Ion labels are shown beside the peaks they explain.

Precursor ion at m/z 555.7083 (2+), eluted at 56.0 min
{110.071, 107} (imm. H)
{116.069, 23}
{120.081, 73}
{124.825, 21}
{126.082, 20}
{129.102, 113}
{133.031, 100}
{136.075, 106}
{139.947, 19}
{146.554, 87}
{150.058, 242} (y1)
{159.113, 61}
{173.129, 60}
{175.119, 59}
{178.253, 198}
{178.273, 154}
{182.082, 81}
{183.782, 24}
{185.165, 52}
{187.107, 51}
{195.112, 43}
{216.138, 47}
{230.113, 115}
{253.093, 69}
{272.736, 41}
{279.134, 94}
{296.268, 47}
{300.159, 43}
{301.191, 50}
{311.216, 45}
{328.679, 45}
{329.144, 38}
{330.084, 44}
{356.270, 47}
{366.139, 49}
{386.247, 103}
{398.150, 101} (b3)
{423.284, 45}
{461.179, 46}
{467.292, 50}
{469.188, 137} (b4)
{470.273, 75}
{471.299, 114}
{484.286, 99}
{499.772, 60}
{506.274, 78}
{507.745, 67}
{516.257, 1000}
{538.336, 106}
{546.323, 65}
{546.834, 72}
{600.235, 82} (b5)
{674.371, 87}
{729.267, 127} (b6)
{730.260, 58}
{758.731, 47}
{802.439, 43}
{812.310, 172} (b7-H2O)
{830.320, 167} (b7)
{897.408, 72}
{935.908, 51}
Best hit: MEHAMETMM, probability 0.99
Modified residues: none
Elemental formula: C43H71N11O15S4
Matched intensity: 20%
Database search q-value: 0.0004
Protein: Protein S100-A10 (S100A10, P60903)
Protein positions: 5-13

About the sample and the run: This one is from Homo sapiens. The sample: clinical group: acute myeloid leukemia; extract: HLA-bound peptides (immunoprecipitation). The workflow contained no protease digestion step. Ion dissociation was performed by HCD.